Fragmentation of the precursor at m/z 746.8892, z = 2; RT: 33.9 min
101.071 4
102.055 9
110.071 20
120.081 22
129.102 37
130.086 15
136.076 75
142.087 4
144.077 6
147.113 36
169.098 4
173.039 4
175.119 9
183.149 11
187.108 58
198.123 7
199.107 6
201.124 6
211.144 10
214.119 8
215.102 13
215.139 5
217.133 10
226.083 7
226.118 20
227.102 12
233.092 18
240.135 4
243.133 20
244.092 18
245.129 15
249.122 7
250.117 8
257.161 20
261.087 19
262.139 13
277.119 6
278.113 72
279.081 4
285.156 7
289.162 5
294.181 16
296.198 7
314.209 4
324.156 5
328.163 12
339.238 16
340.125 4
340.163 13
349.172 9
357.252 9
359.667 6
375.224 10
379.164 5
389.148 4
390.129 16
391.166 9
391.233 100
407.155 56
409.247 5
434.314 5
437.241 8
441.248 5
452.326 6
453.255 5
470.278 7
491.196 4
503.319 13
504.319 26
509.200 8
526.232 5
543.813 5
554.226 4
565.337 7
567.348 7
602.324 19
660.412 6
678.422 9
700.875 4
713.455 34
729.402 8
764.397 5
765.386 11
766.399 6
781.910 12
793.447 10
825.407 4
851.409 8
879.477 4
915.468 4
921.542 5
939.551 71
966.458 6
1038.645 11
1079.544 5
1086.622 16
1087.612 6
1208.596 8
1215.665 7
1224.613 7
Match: YNEFPEPIKLDK - 99%
Formula: C70H105N15O21; Monoisotopic mass: 1491.7609 Da; Bonds covered: 8 of 11; Protein: Ras-related protein Rab-7a (RAB7A, P51149); Observed mass: 1491.764 Da
What each peak is: immonium Y (136.08), b2 (278.11), y8 (939.55), b3 (407.16), y1-H2O (129.10), y1 (147.11), y6 (713.46), immonium F (120.08), b2-NH3 (261.09), internal PIK (339.24), b3-NH3 (390.13), y9 (1086.62), y1-NH3 (130.09), y4 (503.32), y2 (262.14), y3 (375.22), internal PEPIKL (678.42), immonium E (102.06), a2 (250.12), internal PEPI (437.24), internal PIKLD (567.35), internal PEPIK (565.34), y10 (1215.67), y8^2+ (470.28), internal PIKL (452.33), a3 (379.16), y8-H2O (921.54), a4 (526.23), y9^2+ (543.81), internal PEP (324.16), b3-H2O (389.15), b4 (554.23)

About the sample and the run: The sample comes from Homo sapiens. Experimental condition: run type: fraction series; strain: MHCC97H; material: cells; health: hepatocellular carcinoma; method: Q Exactive, data-dependent LC-MS/MS. Fragment ions were generated by HCD.